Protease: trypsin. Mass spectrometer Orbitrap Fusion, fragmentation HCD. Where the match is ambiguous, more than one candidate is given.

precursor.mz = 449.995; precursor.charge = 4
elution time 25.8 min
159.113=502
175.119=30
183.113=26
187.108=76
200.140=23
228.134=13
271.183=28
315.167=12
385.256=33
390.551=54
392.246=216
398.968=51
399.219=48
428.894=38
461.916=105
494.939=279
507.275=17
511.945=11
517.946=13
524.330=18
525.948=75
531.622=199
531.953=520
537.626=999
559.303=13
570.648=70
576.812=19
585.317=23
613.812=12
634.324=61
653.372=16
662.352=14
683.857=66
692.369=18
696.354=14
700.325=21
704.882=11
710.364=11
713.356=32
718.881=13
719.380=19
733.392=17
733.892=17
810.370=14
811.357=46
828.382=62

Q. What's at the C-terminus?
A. R, that is, arginine.

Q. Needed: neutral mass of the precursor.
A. 1795.951 Da. Working: subtract the proton mass 1.00728 from the m/z, then multiply by 4.

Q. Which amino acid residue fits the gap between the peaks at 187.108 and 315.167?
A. A residue mass of 128.059, that of glutamine (Q), matches the observed gap of 128.059.

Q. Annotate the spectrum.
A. 159.113 a2 | 175.119 y1 | 187.108 b2 | 200.140 VQ-CO internal | 228.134 VQ internal | 271.183 y4^2 | 315.167 b3 | 385.256 y3 | 390.551 y9^3 | 392.246 y6^2 | 428.894 y10^3 | 461.916 y11^3 | 494.939 y12^3 | 507.275 y8^2 | 524.330 y4-NH3 | 537.626 y13^3 | 570.648 y14^3 | 576.812 y9-NH3^2 | 634.324 y10-NH3^2 | 653.372 y5-NH3 | 683.857 y11-NH3^2 | 692.369 y11^2 | 733.392 y12-NH3^2 | 733.892 y12-NH3^2 isotope

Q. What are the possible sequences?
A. SVQVVDRDDLERPLR
ID confidence: 0.99